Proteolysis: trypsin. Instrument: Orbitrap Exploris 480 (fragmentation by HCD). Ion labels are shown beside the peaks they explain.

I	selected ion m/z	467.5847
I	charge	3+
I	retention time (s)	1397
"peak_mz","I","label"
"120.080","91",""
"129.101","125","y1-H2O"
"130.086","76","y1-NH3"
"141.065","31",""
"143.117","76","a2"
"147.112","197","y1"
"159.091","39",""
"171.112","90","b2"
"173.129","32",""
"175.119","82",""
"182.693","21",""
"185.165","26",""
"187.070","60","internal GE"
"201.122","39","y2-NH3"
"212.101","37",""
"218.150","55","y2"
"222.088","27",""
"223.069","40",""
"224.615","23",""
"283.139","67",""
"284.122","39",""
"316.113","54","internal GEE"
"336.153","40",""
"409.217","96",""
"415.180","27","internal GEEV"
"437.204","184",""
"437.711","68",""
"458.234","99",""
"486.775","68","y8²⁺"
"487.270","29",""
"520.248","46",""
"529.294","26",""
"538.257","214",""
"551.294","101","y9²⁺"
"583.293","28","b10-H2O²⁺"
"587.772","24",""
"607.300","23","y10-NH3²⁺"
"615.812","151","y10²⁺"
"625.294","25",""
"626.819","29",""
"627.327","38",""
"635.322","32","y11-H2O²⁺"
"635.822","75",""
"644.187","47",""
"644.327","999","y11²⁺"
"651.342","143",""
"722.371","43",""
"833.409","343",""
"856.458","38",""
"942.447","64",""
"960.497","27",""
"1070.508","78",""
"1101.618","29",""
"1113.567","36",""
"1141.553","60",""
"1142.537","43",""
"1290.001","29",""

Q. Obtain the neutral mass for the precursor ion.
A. The m/z less the proton mass (1.00728), all multiplied by 3, is 1399.732 Da.

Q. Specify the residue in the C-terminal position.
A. That is lysine (K).

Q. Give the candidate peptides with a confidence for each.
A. LGEEVLREEQAK (confidence 99%)

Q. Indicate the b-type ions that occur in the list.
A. b2.